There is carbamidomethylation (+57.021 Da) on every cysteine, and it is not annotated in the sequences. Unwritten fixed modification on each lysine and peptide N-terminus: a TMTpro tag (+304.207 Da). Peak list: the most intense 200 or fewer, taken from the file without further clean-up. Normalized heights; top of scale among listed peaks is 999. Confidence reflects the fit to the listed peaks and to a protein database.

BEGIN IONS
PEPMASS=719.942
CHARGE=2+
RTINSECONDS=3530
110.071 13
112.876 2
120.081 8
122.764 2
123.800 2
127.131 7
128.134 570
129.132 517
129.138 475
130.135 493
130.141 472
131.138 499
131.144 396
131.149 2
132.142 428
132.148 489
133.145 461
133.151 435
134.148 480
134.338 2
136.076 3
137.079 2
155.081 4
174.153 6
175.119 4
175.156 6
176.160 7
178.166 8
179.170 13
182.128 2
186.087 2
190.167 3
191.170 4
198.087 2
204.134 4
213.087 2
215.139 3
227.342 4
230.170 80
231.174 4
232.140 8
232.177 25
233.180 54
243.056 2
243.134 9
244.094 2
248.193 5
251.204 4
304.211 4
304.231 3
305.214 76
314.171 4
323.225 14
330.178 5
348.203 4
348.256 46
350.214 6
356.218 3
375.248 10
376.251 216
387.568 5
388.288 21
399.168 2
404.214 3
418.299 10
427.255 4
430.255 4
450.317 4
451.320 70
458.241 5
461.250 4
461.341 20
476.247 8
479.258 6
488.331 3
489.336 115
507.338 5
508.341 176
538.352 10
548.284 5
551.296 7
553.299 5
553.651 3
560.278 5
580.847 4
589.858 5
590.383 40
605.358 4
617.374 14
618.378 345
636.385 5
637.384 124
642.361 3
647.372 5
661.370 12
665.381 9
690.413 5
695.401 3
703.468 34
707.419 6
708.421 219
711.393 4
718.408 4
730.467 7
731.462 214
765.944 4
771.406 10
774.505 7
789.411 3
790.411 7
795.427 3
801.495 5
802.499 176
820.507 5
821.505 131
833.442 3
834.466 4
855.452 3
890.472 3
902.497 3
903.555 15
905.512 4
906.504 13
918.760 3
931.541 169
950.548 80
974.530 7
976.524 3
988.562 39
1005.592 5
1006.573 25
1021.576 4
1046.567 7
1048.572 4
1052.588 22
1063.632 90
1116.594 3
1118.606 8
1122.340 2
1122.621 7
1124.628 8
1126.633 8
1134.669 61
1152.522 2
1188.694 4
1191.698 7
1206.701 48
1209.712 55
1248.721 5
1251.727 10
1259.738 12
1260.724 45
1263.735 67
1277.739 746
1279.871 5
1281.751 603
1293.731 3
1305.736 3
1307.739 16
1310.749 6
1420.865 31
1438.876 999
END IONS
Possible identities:
1. ALEIAEGK [99%]
Modified residues: only the fixed ones
Chemical formula: C52[13C]14H113N11[15N]4O19
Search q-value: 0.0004
Neutral mass: 1437.869 Da
Assigned peaks:
451.320: y1
508.341: y2
637.384: y3
708.421: y4
821.505: y5
950.548: y6
1063.632: y7
376.251: b1
489.336: b2
618.378: b3
731.462: b4
802.499: b5
931.541: b6
988.562: b7
690.413: y4-H2O
348.256: a1
461.341: a2
590.383: a3
703.468: a4
774.505: a5
1438.876: p
215.139: int LE-CO
243.134: int LE
314.171: int EIA
356.218: int LEI
427.255: int LEIA
305.214: tag ion
127.131: reporter ion
128.134: reporter ion
129.132: reporter ion
129.138: reporter ion
130.135: reporter ion
130.141: reporter ion
131.138: reporter ion
131.144: reporter ion
131.149: reporter ion
132.142: reporter ion
132.148: reporter ion
133.145: reporter ion
133.151: reporter ion
134.148: reporter ion

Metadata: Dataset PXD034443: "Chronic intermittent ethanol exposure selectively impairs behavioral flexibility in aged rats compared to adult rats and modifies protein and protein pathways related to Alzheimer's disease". The sample originates from Rattus norvegicus. Conditions of this sample: material: hippocampus; time: aged (70 weeks old at start); tmt mix: ethanol gavage and water gavage rats; fraction: 1. The protease used was trypsin. Spectrometer: Q Exactive HF.